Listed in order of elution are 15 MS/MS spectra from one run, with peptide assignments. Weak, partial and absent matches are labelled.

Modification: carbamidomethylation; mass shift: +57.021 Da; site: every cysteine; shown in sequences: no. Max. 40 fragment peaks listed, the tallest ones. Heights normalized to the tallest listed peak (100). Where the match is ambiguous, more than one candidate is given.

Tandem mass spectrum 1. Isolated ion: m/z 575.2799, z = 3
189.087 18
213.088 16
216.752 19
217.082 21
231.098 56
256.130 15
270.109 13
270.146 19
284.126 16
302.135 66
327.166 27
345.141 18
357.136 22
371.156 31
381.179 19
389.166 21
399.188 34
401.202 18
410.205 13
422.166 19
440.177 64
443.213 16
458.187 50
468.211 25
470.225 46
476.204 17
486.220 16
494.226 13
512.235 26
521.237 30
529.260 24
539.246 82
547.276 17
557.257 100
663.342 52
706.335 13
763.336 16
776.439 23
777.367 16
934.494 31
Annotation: 706.34 y7, 777.37 y8 +A, 763.34 b6
Peptide candidates: {"GREQYELAATSEQGGK": "60%"}
Observed mass: 1722.818 Da

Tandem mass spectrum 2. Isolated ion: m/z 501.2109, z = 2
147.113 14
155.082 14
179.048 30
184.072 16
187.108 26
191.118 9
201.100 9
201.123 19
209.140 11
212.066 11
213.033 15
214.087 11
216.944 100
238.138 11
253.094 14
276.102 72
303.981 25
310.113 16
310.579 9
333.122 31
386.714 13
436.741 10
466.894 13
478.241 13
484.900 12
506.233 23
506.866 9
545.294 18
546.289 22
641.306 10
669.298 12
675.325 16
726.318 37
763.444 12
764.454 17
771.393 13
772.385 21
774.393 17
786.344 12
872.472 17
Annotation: 179.05 y1 +C, 276.10 y2 +P, 333.12 y3 +G, 253.09 b2 +DH, 310.11 b3 +G, 506.23 b5 +PV, 669.30 b6 +Y, 726.32 b7 +G, 478.24 a5, 641.31 a6
Peptide candidates: {"DHGPVYGPC": "99%"}
Modified residues: only the fixed ones; Molecular formula: C43H60N12O14S; Mass error: -0.0 ppm; Observed mass: 1000.407 Da; Specificity: one end was not made by the enzyme

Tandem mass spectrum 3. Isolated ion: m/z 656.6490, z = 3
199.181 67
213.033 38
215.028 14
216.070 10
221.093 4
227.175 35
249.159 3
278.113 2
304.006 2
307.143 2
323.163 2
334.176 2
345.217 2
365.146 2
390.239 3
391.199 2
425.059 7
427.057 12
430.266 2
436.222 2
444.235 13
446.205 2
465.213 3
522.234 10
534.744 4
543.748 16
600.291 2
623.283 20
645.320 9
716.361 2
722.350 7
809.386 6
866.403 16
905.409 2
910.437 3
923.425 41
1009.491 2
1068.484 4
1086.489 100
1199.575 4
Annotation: 645.32 y6, 323.16 y6++, 716.36 y7 +A, 391.20 b8++, 910.44 b9 +E, 1009.49 b10 +V
Peptide candidates: {"ASDGHVLTEVNEAPTANDK": "65%"}
Observed mass: 1966.925 Da

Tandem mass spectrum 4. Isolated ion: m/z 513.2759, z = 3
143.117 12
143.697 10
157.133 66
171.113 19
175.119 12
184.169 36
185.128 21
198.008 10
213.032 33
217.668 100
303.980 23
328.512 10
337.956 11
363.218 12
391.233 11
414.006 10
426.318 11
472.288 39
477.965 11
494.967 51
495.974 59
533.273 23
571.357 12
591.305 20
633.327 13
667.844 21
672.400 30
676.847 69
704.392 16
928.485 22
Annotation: 175.12 y1 +R, 591.31 y5, 704.39 y6 +L, 928.49 y8 +SH, 533.27 y9++ +H, 633.33 y11++ +SI, 676.85 y12++ +S, 185.13 b2 +AL, 667.84 y12-H2O++, 157.13 a2
Peptide candidates: {"ALSSIHSHLSSLER at M+1": "99%"}
Modified residues: none; Molecular formula: C65H109N21O22; Observed mass: 1536.806 Da (M+1 peak)

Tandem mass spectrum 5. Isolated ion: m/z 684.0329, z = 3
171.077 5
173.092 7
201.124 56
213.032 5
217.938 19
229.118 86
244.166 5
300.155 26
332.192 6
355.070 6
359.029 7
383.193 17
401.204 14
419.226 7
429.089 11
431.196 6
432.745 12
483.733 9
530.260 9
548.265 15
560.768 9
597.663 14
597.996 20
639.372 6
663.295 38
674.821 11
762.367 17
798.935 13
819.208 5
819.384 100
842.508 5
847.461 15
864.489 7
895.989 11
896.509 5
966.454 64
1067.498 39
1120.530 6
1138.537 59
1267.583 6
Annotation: 244.17 y2 +PK, 864.49 y8, 432.75 y8++, 798.94 y15++, 847.46 y16++ +P, 895.99 y17++ +P, 597.66 y17+++, 171.08 b2-H2O, 598.00 y17+++ iso1
Peptide candidates: {"STAPPPPSPEPKPPVTPEPK": "80%"}
Observed mass: 2049.077 Da

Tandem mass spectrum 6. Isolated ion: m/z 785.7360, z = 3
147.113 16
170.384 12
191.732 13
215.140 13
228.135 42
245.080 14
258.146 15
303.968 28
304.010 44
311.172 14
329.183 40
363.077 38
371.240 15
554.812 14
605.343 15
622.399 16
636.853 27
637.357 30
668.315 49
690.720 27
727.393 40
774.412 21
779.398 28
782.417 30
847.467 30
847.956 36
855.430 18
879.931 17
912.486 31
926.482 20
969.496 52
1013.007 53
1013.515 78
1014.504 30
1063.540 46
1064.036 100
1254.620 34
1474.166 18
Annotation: 147.11 y1 +K, 1254.62 y10, 847.47 y14++, 969.50 y16++ +DE, 1013.01 y17++ +S, 1063.54 y18++ +T, 228.14 b3 +GGL, 329.18 b4 +T, 258.15 y2-NH3, 782.42 y13-NH3++, 311.17 b4-H2O, 779.40 precursor-NH3+++, 1013.52 y17++ iso1, 1064.04 y18++ iso1
Peptide candidates: {"GGLTSDEIQVVHLDKEDEIQK at M+2": "90%"}
Modified residues: none; Molecular formula: C100H165N27O38; Observed mass: 2354.186 Da (M+2 peak)

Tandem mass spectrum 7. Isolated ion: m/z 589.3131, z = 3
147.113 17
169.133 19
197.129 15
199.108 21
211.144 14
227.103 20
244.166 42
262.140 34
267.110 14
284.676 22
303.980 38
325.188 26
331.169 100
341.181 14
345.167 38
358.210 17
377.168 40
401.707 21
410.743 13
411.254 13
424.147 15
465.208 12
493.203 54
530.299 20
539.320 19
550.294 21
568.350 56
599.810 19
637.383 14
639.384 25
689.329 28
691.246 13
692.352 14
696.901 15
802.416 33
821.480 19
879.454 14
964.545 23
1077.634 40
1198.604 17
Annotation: -
Peptide candidates: no confident match
Observed mass: 1764.917 Da

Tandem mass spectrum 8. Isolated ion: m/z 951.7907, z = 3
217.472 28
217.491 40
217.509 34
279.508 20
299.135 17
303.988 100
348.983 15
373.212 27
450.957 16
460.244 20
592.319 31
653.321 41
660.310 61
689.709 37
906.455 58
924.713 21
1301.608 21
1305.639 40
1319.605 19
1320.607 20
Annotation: -
Peptide candidates: unassigned
Observed mass: 2852.350 Da

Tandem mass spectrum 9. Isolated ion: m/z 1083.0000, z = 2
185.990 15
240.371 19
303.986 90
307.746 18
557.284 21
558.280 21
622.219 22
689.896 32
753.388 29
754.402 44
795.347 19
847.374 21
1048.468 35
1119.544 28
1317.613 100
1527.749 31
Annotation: 795.35 y7, 1048.47 y10 +PGV, 1317.61 y13 +PTA, 1527.75 y15 +PI, 847.37 b8
Peptide candidates: {"ESGTDFPIPTAPGVSDSETEK at M+1": "60%"}
Observed mass: 2163.985 Da (M+1 peak)

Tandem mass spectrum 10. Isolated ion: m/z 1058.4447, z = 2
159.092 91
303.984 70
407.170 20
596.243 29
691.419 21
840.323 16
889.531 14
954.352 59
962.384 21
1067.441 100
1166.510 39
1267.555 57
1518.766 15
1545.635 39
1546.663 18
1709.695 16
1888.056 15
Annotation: 596.24 y5, 840.32 y7 +ED, 954.35 y8 +N, 1067.44 y9 +I, 1166.51 y10 +V, 1267.56 y11 +T, 1545.64 y13 +DY, 407.17 b3 +GYW, 159.09 imm(W)
Peptide candidates: {"GYWYDYTVINEDCSSSR at M+1": "99%"}
Modified residues: only the fixed ones; Molecular formula: C92H127N23O33S; Observed mass: 2114.875 Da (M+1 peak)

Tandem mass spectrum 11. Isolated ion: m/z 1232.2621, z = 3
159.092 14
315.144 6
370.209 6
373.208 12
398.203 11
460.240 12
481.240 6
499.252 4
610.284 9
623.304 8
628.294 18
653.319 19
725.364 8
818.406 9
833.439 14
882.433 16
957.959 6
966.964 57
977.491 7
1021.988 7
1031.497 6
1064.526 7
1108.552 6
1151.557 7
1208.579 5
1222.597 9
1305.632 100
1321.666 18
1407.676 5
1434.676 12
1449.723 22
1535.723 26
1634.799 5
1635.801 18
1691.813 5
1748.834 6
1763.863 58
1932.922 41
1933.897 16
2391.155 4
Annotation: 977.49 y17++, 1321.67 b13, 957.96 b20++, 1021.99 b21++ +Q, 1634.80 y14-NH3, 1535.72 b16-NH3, 1635.80 y14-NH3 iso1
Peptide candidates: {"RFPTALSGADTFGGSSSTSSQFSSCIETPILDTLR at M+1": "35%"}
Observed mass: 3693.764 Da (M+1 peak)

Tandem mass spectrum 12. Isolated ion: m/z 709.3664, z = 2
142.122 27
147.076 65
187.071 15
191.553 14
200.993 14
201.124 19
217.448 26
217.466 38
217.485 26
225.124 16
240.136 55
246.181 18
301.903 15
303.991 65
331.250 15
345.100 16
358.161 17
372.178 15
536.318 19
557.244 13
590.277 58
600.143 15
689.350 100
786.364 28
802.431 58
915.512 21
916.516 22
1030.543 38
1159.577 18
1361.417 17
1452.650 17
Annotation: 246.18 y2 +VK, 590.28 y5 +NDD, 689.35 y6 +V, 802.43 y7 +L, 915.51 y8 +L, 1030.54 y9 +D, 1159.58 y10 +E, 240.14 b3-H2O, 201.12 internal-SL, 358.16 internal-LED, 916.52 y8 iso1
Peptide candidates: {"GSLEDLLVNDDVK at M+1": "99%"}
Modified residues: none; Molecular formula: C60H101N15O24; Observed mass: 1416.718 Da (M+1 peak)

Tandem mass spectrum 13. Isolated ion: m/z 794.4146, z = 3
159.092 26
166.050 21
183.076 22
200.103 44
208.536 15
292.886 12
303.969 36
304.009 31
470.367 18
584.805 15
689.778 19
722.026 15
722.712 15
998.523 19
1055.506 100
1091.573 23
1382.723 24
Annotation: 1055.51 y9, 584.81 y10++ +I, 1382.72 y12 +TL, 200.10 b2 +AQ, 998.52 b9, 183.08 b2-NH3, 159.09 imm(W)
Peptide candidates: {"AQWGTNLQVTLIPTHDTEVTR at M+1": "55%"}
Observed mass: 2380.222 Da (M+1 peak)

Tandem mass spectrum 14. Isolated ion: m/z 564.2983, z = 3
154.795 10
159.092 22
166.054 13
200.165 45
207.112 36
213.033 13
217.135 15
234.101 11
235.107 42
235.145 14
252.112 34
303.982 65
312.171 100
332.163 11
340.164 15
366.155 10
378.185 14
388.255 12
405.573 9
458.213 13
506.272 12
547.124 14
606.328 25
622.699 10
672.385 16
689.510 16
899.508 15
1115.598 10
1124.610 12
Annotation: 388.26 y3 +LQK, 672.39 y5 +FH, 899.51 y7 +NL, 1124.61 y9 +PQ, 606.33 y10++ +S, 235.11 b2 +YA, 207.11 a2, 332.16 internal-MIS
Peptide candidates: {"YAMISPQNLFHLQK at M+1": "99%"}
Modified residues: none; Molecular formula: C78H120N20O20S; Observed mass: 1689.873 Da (M+1 peak)

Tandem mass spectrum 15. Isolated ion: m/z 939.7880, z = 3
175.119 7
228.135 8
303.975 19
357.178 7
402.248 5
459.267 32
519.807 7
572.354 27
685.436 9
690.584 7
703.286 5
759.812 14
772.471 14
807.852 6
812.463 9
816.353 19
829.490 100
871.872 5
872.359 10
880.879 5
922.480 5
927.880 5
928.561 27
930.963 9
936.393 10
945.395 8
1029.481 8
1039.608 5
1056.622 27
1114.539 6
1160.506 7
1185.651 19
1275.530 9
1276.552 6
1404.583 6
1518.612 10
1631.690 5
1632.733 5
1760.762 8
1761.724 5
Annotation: 175.12 y1 +R, 402.25 y3 +NL, 459.27 y4 +G, 572.35 y5 +I, 685.44 y6 +I, 772.47 y7 +S, 829.49 y8 +G, 928.56 y9 +V, 1056.62 y10 +Q, 1185.65 y11 +E, 1160.51 b10, 1275.53 b11 +D, 1404.58 b12 +E, 1518.61 b13 +N, 759.81 b13++, 1631.69 b14 +L, 816.35 b14++, 1760.76 b15 +E, 880.88 b15++, 812.46 y8-NH3, 519.81 y10-H2O++, 871.87 b15-H2O++, 872.36 b15-NH3++, 936.39 b16-NH3++, 228.14 internal-NL, 357.18 internal-ENL
Peptide candidates: {"VTNDARENEMDENLEQVGSIIGNLR at M+1": "99%"}
Modified residues: none; Molecular formula: C114H190N36O45S; Observed mass: 2816.342 Da (M+1 peak)

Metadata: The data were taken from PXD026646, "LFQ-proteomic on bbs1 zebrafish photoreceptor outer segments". Taxon: Danio rerio. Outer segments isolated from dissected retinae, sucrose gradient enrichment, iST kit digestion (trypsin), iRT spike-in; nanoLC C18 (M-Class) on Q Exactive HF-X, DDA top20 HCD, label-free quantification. Proteins were digested with trypsin. Fragmentation used: HCD.